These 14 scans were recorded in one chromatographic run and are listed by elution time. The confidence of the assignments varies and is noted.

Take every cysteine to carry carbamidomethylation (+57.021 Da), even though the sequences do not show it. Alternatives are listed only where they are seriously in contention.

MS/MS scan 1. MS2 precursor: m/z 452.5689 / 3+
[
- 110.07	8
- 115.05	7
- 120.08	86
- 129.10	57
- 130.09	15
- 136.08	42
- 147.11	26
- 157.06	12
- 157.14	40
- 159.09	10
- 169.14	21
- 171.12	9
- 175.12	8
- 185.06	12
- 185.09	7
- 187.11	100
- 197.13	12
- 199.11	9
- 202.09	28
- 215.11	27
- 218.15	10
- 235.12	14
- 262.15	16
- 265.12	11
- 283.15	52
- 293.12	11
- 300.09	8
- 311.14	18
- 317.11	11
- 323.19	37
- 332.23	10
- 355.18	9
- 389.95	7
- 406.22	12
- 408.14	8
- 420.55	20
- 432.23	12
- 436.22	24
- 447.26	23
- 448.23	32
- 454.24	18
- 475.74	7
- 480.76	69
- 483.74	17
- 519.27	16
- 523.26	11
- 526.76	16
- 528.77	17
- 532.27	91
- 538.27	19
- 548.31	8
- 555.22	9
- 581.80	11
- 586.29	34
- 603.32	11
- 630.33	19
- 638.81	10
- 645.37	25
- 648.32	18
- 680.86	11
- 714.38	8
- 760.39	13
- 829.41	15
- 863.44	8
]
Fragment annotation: 147.11 [y1 +K], 218.15 [y2 +A], 406.22 [y4 +GM], 528.77 [y9²⁺], 586.29 [y10²⁺ +D], 475.74 [b8²⁺], 129.10 [y1-H2O], 130.09 [y1-NH3], 157.14 [a2], 110.07 [imm(H)]
Best hit: AIDHLREN(deam)GMAK [likely]

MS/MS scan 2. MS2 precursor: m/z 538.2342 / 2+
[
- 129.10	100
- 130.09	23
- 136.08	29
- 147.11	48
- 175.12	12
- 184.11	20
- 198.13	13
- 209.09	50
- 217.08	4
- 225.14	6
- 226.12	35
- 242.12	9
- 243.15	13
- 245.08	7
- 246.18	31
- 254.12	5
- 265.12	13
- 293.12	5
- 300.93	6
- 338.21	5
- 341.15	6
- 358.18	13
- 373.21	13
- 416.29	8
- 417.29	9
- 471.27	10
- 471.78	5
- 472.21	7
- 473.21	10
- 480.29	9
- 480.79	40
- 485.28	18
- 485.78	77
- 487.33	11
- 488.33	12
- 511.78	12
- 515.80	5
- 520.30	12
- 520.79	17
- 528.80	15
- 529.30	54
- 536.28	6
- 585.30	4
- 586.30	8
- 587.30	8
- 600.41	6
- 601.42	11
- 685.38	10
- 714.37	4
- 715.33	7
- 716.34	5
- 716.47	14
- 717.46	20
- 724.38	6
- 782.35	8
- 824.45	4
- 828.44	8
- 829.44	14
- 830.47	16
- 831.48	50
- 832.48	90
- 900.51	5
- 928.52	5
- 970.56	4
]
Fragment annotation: 147.11 [y1 +K], 373.21 [y3 +PE], 536.28 [y4 +Y], 782.35 [y6 +MD], 293.12 [b2 +YE], 129.10 [y1-H2O], 130.09 [y1-NH3], 265.12 [a2], 136.08 [imm(Y)]
Best hit: YEMDYPEK picked at isotope +1 [likely]

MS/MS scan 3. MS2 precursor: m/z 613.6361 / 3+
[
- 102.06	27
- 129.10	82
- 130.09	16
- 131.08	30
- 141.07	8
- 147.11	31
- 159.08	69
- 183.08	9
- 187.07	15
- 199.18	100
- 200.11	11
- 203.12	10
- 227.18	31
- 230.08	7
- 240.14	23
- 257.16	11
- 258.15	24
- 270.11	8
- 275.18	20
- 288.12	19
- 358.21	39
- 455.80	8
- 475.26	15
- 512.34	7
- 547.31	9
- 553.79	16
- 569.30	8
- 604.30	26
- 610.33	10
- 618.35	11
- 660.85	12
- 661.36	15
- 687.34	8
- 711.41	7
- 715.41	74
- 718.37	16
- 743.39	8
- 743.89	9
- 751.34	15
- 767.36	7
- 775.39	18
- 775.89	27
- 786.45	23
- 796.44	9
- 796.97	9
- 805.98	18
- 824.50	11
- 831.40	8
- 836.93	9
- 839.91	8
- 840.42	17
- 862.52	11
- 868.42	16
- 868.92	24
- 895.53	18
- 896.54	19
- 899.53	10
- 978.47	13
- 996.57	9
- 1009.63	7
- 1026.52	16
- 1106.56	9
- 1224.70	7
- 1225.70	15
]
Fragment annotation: 147.11 [y1 +K], 275.18 [y2 +Q], 475.26 [y4 +AE], 604.30 [y5 +E], 751.34 [y6 +M(ox)], 978.47 [y8 +NL], 1106.56 [y9 +K], 553.79 [y9²⁺], 610.33 [y10²⁺ +I], 660.85 [y11²⁺ +T], 718.37 [y12²⁺ +D], 775.39 [y13²⁺ +N], 839.91 [y14²⁺ +E], 868.42 [y15²⁺ +G], 159.08 [b2 +TG], 288.12 [b3 +E], 129.10 [y1-H2O], 130.09 [y1-NH3], 257.16 [y2-H2O], 258.15 [y2-NH3], 687.34 [y6-CH4SO], 743.39 [y13-CH4SO²⁺], 831.40 [y14-NH3²⁺], 141.07 [b2-H2O], 270.11 [b3-H2O], 131.08 [a2], 102.06 [imm(E)], 661.36 [y11²⁺ iso1], 743.89 [y13-CH4SO²⁺ iso1], 775.89 [y13²⁺ iso1], 868.92 [y15²⁺ iso1]
Best hit: TGENDTIKNLM(ox)EAEQK picked at isotope +2 [confident]
Cleavages seen: 13 of 15 | Protein: UPF0342 protein CKN69_08480 (CKN69_08480, A0A7Z8CY10) | Species: Carnobacterium divergens

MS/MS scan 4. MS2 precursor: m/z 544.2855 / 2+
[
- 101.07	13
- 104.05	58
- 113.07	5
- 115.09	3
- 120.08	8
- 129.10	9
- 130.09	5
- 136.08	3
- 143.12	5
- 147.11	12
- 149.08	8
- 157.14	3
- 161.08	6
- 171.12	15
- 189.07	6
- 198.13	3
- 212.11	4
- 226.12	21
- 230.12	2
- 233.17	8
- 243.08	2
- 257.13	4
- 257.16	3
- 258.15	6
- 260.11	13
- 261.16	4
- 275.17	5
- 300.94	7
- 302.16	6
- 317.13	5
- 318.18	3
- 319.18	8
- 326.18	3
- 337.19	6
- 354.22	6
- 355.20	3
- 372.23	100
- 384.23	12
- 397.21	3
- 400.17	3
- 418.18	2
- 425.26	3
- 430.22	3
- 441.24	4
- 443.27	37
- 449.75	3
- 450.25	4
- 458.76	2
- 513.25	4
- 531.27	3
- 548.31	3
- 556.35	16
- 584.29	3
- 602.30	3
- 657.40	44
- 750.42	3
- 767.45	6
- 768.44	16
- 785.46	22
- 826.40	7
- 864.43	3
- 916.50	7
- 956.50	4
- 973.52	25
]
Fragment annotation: none
Best hit: unassigned

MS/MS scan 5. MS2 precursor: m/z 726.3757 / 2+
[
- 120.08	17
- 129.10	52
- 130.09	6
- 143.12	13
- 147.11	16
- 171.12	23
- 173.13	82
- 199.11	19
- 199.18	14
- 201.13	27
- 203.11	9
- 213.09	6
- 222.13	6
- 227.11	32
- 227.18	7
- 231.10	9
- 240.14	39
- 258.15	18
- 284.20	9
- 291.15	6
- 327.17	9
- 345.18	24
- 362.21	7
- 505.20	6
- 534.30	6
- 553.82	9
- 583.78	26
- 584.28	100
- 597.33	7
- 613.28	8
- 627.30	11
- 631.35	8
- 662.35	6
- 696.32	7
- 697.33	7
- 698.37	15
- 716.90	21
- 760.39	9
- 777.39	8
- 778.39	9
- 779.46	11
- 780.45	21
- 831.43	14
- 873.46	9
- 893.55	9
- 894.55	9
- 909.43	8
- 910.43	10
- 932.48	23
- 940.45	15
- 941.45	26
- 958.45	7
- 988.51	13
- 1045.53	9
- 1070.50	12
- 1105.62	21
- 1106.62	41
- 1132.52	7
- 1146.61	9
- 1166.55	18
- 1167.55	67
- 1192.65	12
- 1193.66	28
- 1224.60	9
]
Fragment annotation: 147.11 [y1 +K], 362.21 [y3 +SQ], 534.30 [y5 +TA], 662.35 [y6 +Q], 777.39 [y7 +D], 940.45 [y8 +Y], 1166.55 [y10 +PE], 583.78 [y10²⁺], 171.12 [b2 +GL], 284.20 [b3 +I], 129.10 [y1-H2O], 130.09 [y1-NH3], 258.15 [y2-NH3], 345.18 [y3-NH3], 143.12 [a2], 584.28 [y10²⁺ iso1], 778.39 [y7 iso1], 941.45 [y8 iso1], 1167.55 [y10 iso1]
Best hit: GLIPEYDQTASQK picked at isotope +2 [confident]
Cleavages seen: 8 of 12

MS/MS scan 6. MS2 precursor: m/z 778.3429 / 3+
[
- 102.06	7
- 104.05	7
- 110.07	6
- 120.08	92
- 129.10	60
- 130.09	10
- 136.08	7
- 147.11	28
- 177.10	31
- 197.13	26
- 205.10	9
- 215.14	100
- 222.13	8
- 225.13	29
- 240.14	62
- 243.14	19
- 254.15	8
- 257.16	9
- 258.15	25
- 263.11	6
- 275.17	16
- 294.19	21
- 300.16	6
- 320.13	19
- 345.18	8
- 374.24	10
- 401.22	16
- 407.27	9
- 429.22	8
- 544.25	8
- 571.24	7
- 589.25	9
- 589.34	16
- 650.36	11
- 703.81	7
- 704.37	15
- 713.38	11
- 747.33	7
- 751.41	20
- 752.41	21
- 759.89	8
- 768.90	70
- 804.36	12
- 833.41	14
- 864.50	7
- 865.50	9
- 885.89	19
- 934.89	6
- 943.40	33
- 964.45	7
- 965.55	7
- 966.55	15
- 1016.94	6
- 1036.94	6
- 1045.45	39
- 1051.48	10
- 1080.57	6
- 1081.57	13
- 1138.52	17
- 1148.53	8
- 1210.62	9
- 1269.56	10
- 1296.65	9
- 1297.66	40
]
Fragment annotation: 147.11 [y1 +K], 275.17 [y2 +Q], 374.24 [y3 +V], 589.34 [y5 +SQ], 704.37 [y6 +D], 833.41 [y7 +E], 964.45 [y8 +M], 1051.48 [y9 +S], 1138.52 [y10 +S], 1269.56 [y11 +M], 703.81 [y12²⁺ +H], 747.33 [y13²⁺ +S], 804.36 [y14²⁺ +N], 885.89 [y15²⁺ +Y], 943.40 [y16²⁺ +D], 1016.94 [y17²⁺ +F], 1045.45 [y18²⁺ +G], 243.14 [b2 +EL], 300.16 [b3 +G], 129.10 [y1-H2O], 130.09 [y1-NH3], 257.16 [y2-H2O], 258.15 [y2-NH3], 934.89 [y16-NH3²⁺], 1036.94 [y18-NH3²⁺], 225.13 [b2-H2O], 429.22 [b4-H2O], 544.25 [b5-H2O], 102.06 [a1], 215.14 [a2], 177.10 [GF-CO internal], 205.10 [GF internal], 263.11 [FD internal], 320.13 [GFD internal], 104.05 [imm(M)], 110.07 [imm(H)], 120.08 [imm(F)], 136.08 [imm(Y)]
Best hit: ELGFDYNSHMSSMEDSQVQK picked at isotope +1 [confident]
Cleavages seen: 17 of 19 | Protein: Translation initiation factor IF-2 (infB, A0A5F0MBC6) | Species: Carnobacterium divergens

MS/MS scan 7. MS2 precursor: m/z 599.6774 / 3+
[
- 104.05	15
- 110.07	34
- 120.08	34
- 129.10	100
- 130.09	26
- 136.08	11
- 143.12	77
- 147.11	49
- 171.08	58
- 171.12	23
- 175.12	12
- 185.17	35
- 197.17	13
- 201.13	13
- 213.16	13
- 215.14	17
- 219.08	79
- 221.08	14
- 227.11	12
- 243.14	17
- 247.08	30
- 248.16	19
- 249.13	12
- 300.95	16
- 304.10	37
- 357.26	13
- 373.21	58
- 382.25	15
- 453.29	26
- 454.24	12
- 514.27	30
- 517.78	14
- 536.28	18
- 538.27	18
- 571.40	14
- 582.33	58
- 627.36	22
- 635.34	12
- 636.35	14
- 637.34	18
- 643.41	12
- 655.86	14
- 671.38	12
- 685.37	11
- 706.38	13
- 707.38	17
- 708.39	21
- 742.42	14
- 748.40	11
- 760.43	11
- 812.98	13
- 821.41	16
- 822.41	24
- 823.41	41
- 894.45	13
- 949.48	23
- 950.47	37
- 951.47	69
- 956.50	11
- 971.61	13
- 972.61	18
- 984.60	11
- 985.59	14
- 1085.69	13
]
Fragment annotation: none
Best hit: unknown

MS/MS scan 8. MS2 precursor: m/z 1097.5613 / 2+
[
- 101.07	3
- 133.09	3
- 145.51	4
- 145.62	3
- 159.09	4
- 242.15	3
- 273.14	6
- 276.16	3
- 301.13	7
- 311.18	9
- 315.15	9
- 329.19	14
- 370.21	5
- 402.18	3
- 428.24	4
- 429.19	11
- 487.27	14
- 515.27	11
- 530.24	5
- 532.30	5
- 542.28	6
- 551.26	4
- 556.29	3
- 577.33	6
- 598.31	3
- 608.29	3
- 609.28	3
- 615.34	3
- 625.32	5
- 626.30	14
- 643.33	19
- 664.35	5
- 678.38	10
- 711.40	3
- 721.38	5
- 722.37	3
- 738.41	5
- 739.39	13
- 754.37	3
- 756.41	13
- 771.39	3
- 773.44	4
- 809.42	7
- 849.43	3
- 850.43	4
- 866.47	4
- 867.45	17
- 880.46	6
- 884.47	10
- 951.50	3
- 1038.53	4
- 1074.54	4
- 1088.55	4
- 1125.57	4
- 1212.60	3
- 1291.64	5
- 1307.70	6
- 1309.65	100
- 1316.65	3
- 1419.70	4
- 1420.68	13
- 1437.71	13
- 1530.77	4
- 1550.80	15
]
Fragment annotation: 276.16 [y2 +EK], 577.33 [y5 +STL], 678.38 [y6 +T], 809.42 [y7 +M], 880.46 [y8 +A], 951.50 [y9 +A], 1038.53 [y10 +S], 1125.57 [y11 +S], 1212.60 [y12 +S], 1309.65 [y13 +P], 1437.71 [y14 +Q], 1550.80 [y15 +L], 329.19 [b3 +LTN], 515.27 [b4 +W], 643.33 [b5 +Q], 756.41 [b6 +L], 884.47 [b7 +Q], 1291.64 [y13-H2O], 1419.70 [y14-H2O], 1420.68 [y14-NH3], 311.18 [b3-H2O], 625.32 [b5-H2O], 626.30 [b5-NH3], 738.41 [b6-H2O], 739.39 [b6-NH3], 866.47 [b7-H2O], 867.45 [b7-NH3], 487.27 [a4], 615.34 [a5], 1088.55 [parent-NH3²⁺], 242.15 [QL internal], 273.14 [NW-CO internal], 301.13 [NW internal], 315.15 [WQ internal], 370.21 [QLQ internal], 402.18 [TNW internal], 428.24 [WQL internal], 429.19 [NWQ internal], 530.24 [TNWQ internal], 542.28 [NWQL internal], 556.29 [WQLQ internal], 101.07 [imm(Q)], 159.09 [imm(W)]
Best hit: LTNWQLQPSSSAAMTSTLEK picked at isotope +1 [confident]
Cleavages seen: 14 of 19

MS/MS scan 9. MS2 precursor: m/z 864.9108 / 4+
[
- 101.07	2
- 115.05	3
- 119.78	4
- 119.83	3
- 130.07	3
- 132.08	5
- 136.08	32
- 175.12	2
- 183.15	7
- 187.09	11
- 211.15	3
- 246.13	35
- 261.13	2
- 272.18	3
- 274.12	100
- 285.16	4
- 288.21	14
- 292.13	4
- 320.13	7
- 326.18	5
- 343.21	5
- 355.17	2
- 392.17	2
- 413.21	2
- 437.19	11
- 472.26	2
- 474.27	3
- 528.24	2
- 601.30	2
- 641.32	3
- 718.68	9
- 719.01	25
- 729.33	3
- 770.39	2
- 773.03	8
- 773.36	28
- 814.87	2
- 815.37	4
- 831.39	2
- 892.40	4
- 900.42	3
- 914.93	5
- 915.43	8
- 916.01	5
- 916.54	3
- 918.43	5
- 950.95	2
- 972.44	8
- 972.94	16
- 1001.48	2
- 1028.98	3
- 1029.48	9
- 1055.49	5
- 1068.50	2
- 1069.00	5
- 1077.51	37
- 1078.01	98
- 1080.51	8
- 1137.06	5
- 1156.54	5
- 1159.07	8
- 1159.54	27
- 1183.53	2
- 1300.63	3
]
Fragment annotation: 175.12 [y1 +R], 288.21 [y2 +I], 474.27 [y4 +AD], 900.42 [y15²⁺], 950.95 [y16²⁺ +T], 1001.48 [y17²⁺ +T], 1080.51 [y19²⁺ +TG], 1137.06 [y20²⁺ +L], 285.16 [b3 +QGV], 729.33 [b7], 892.40 [b8 +Y], 1183.53 [b10 +YQ], 355.17 [b4-NH3], 101.07 [a1], 136.08 [imm(Y)]
Best hit: QGVSPEMYYQLTGTTEEDLHKQMEADADIR picked at isotope +1 [probable]
Cleavages seen: 11 of 29 | Protein: Trigger factor (tig, A0A4R9CHU2) | Species: Carnobacterium divergens

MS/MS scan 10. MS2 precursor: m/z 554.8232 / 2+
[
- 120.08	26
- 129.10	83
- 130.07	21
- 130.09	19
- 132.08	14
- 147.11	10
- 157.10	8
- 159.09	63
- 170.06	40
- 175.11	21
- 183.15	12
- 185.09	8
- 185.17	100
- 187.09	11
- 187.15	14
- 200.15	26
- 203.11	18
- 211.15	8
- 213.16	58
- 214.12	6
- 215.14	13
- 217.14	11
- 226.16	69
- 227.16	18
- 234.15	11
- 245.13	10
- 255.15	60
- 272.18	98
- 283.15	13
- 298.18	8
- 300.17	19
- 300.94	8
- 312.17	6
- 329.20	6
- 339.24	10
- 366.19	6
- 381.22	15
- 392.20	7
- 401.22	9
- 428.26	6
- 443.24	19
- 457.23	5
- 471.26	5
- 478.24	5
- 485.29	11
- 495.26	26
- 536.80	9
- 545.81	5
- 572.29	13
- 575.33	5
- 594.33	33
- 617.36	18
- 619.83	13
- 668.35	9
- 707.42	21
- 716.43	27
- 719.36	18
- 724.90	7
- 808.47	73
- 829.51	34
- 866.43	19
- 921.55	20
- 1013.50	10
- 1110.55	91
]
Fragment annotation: 147.11 [y1 +K], 234.15 [y2 +S], 381.22 [y3 +F], 495.26 [y4 +N], 594.33 [y5 +V], 707.42 [y6 +I], 808.47 [y7 +T], 921.55 [y8 +L], 300.17 [b2 +WL], 401.22 [b3 +T], 129.10 [y1-H2O], 130.09 [y1-NH3], 478.24 [y4-NH3], 272.18 [a2], 545.81 [parent-NH3²⁺], 428.26 [TIVN internal], 120.08 [imm(F)], 159.09 [imm(W)]
Best hit: WLTIVNFSK picked at isotope +1 [confident]
Cleavages seen: 8 of 8

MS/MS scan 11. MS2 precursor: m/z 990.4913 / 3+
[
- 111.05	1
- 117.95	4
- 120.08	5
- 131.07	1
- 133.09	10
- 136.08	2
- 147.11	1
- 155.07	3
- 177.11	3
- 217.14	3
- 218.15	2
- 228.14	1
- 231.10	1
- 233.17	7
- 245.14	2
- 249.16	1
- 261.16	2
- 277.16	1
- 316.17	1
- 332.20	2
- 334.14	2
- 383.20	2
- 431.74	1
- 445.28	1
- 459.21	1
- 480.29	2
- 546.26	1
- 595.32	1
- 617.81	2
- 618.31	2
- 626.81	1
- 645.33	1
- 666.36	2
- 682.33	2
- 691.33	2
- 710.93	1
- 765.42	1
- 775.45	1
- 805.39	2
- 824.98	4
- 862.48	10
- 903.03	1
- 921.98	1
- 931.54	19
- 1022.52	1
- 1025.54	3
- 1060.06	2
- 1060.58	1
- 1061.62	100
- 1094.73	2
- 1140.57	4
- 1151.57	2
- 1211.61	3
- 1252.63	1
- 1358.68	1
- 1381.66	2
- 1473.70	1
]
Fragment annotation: 147.11 [y1 +K], 218.15 [y2 +A], 480.29 [y4 +YV], 595.32 [y5 +D], 666.36 [y6 +A], 862.48 [y8 +PV], 431.74 [y8²⁺], 1025.54 [y9 +Y], 1140.57 [y10 +D], 1211.61 [y11 +A], 1358.68 [y12 +F], 1473.70 [y13 +D], 245.14 [b2 +ML], 316.17 [b3 +A], 765.42 [b7], 1022.52 [b9 +QE], 1151.57 [b10 +E], 1252.63 [b11 +T], 626.81 [b11²⁺], 1381.66 [b12 +E], 691.33 [b12²⁺], 805.39 [b14²⁺ +LD], 617.81 [b11-H2O²⁺], 682.33 [b12-H2O²⁺], 217.14 [a2], 334.14 [DFA internal], 383.20 [PVAD internal], 459.21 [TELD internal], 546.26 [PVADY internal], 645.33 [PVADYV internal], 120.08 [imm(F)], 136.08 [imm(Y)], 618.31 [b11-H2O²⁺ iso1]
Best hit: MLAQAIHQEETELDFADYPVADYVAK picked at isotope +2 [confident]
Cleavages seen: 18 of 25 | Protein: FAD-dependent oxidoreductase (CKN69_07200, A0A2R8A375) | Species: Carnobacterium divergens

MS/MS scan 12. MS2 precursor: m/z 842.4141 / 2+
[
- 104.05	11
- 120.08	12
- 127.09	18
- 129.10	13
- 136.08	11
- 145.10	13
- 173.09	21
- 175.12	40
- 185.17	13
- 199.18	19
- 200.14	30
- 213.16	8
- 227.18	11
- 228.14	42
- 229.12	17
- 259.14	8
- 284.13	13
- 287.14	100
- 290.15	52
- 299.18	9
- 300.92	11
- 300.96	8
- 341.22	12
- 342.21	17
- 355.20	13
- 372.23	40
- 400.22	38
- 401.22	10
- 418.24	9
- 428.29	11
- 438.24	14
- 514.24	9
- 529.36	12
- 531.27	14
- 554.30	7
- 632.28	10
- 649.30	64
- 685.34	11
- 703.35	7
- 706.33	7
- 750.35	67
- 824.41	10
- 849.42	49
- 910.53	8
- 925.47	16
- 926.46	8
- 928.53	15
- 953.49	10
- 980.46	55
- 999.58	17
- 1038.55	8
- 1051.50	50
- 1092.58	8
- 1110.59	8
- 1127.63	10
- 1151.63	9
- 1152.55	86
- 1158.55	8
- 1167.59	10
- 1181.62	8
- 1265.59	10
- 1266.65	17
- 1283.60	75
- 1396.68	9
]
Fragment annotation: 175.12 [y1 +R], 290.15 [y2 +D], 649.30 [y5 +PFD], 750.35 [y6 +T], 849.42 [y7 +V], 980.46 [y8 +M], 1051.50 [y9 +A], 1152.55 [y10 +T], 1283.60 [y11 +M], 1396.68 [y12 +I], 173.09 [b2 +TA], 287.14 [b3 +N], 400.22 [b4 +I], 531.27 [b5 +M], 703.35 [b7 +TA], 1265.59 [y11-H2O], 514.24 [b5-NH3], 685.34 [b7-H2O], 145.10 [a2], 259.14 [a3], 372.23 [a4], 200.14 [NI-CO internal], 228.14 [NI internal], 299.18 [ANI internal], 104.05 [imm(M)], 120.08 [imm(F)]
Best hit: TANIMTAMVTPFDDR picked at isotope +1 [confident]
Cleavages seen: 11 of 14 | Protein: 4-hydroxy-tetrahydrodipicolinate synthase (dapA, A0AAW8R7C0) | Species: Carnobacterium divergens

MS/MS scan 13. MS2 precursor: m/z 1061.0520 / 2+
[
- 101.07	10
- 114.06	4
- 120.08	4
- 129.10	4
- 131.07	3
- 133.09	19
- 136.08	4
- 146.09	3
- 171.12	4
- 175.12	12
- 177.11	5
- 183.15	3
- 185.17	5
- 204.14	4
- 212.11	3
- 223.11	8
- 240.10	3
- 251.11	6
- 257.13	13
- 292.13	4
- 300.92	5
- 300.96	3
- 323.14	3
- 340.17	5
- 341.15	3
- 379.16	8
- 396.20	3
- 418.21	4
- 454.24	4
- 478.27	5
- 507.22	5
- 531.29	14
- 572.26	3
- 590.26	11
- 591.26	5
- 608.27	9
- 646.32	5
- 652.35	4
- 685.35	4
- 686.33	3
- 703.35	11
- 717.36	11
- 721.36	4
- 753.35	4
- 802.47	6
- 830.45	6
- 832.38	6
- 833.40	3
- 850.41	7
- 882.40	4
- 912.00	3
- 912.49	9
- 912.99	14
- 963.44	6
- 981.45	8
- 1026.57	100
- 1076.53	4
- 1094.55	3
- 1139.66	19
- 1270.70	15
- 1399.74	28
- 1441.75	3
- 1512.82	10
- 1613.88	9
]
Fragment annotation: 175.12 [y1 +R], 418.21 [y3 +QD], 531.29 [y4 +I], 646.32 [y5 +D], 717.36 [y6 +A], 830.45 [y7 +I], 1026.57 [y9 +PV], 1139.66 [y10 +I], 1270.70 [y11 +M], 1399.74 [y12 +E], 1512.82 [y13 +I], 1613.88 [y14 +T], 251.11 [b2 +SY], 379.16 [b3 +Q], 507.22 [b4 +Q], 608.27 [b5 +T], 721.36 [b6 +I], 850.41 [b7 +E], 981.45 [b8 +M], 912.49 [y8-NH3], 590.26 [b5-H2O], 591.26 [b5-NH3], 703.35 [b6-H2O], 963.44 [b8-H2O], 1076.53 [b9-H2O], 223.11 [a2], 257.13 [QQ internal], 292.13 [YQ internal], 101.07 [imm(Q)], 136.08 [imm(Y)]
Best hit: SYQQTIEMIPVIADIQDR picked at isotope +1 [confident]
Cleavages seen: 14 of 17 | Protein: Polysaccharide biosynthesis protein (CKN69_01930, A0A2R7ZYX8) | Species: Carnobacterium divergens

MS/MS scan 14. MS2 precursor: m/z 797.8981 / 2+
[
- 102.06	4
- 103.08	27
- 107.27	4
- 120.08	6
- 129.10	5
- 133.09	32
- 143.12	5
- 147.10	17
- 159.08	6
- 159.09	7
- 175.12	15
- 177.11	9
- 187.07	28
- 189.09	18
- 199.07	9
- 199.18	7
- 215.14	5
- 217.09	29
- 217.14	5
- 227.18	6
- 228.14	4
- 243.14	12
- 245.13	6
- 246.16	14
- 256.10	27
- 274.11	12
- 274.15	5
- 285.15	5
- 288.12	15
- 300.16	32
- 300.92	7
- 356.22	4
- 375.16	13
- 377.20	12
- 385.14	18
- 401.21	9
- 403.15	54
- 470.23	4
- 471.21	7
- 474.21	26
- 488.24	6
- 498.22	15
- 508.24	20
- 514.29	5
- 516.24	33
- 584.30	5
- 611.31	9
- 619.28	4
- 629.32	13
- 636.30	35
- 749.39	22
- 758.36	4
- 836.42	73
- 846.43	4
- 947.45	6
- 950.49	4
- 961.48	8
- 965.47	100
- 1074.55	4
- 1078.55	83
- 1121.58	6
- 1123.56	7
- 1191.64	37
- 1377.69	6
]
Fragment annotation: 175.12 [y1 +R], 246.16 [y2 +A], 377.20 [y3 +M], 508.24 [y4 +M], 636.30 [y5 +Q], 749.39 [y6 +I], 836.42 [y7 +S], 965.47 [y8 +E], 1078.55 [y9 +L], 1191.64 [y10 +L], 1377.69 [y12 +GE], 217.09 [b2 +DT], 274.11 [b3 +G], 403.15 [b4 +E], 516.24 [b5 +L], 629.32 [b6 +L], 758.36 [b7 +E], 619.28 [y5-NH3], 199.07 [b2-H2O], 256.10 [b3-H2O], 385.14 [b4-H2O], 498.22 [b5-H2O], 611.31 [b6-H2O], 189.09 [a2], 375.16 [a4], 488.24 [a5], 159.08 [TG internal], 187.07 [GE internal], 199.18 [LL-CO internal], 215.14 [EL-CO internal], 227.18 [LL internal], 243.14 [EL internal], 288.12 [TGE internal], 300.16 [GEL internal], 356.22 [ELL internal], 401.21 [TGEL internal], 102.06 [imm(E)]
Best hit: DTGELLESIQMMAR picked at isotope +1 [confident]
Cleavages seen: 12 of 13 | Protein: LacI family transcriptional regulator (CKN69_04730, A0A2R8A4C4) | Species: Carnobacterium divergens

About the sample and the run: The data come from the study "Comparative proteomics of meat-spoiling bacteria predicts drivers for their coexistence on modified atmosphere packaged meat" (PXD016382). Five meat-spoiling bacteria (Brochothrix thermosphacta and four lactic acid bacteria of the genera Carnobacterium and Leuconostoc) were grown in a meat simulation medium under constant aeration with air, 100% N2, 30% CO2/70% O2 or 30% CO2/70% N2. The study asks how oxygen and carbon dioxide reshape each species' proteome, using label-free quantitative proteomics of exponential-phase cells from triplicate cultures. Recorded for this sample: material: bacterial cells; medium: meat simulation medium; time: exponential growth phase. Proteolytic enzyme: trypsin. Acquisition details: instrument Q Exactive HF-X, fragmentation HCD.